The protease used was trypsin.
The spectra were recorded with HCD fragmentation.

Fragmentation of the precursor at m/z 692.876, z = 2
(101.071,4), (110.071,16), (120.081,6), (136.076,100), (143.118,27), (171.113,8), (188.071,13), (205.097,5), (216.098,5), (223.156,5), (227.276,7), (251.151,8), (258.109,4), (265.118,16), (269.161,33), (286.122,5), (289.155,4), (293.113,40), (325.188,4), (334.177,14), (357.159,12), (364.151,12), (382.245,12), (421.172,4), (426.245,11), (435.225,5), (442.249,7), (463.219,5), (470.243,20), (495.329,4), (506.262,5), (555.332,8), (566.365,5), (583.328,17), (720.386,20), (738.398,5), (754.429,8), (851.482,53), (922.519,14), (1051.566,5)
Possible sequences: {"GIYEAPGMALLHI": "good"}
Mods: none
Chemical formula: C64H101N15O17S
Calculated mass: 1383.7221 Da
Precursor neutral mass: 1383.737 Da
Order taken from the database: G1-I2, G7-M8, H12-I13
Assigned peaks:
(101.071,4) [n/a], (110.071,16) [imm. H], (120.081,6) [n/a], (136.076,100) [imm. Y], (143.118,27) [a2], (171.113,8) [b2], (188.071,13) [n/a], (205.097,5) [n/a], (216.098,5) [n/a], (223.156,5) [n/a], (227.276,7) [n/a], (251.151,8) [y2-18], (258.109,4) [n/a], (265.118,16) [int YE-28], (269.161,33) [y2], (286.122,5) [int PGM], (289.155,4) [n/a], (293.113,40) [int YE], (325.188,4) [n/a], (334.177,14) [b3], (357.159,12) [int APGM], (364.151,12) [int YEA], (382.245,12) [y3], (421.172,4) [n/a], (426.245,11) [y8(2+)], (435.225,5) [a4], (442.249,7) [n/a], (463.219,5) [b4], (470.243,20) [int PGMAL], (495.329,4) [y4], (506.262,5) [n/a], (555.332,8) [n/a], (566.365,5) [y5], (583.328,17) [int PGMALL], (720.386,20) [n/a], (738.398,5) [n/a], (754.429,8) [y7], (851.482,53) [y8], (922.519,14) [y9], (1051.566,5) [y10]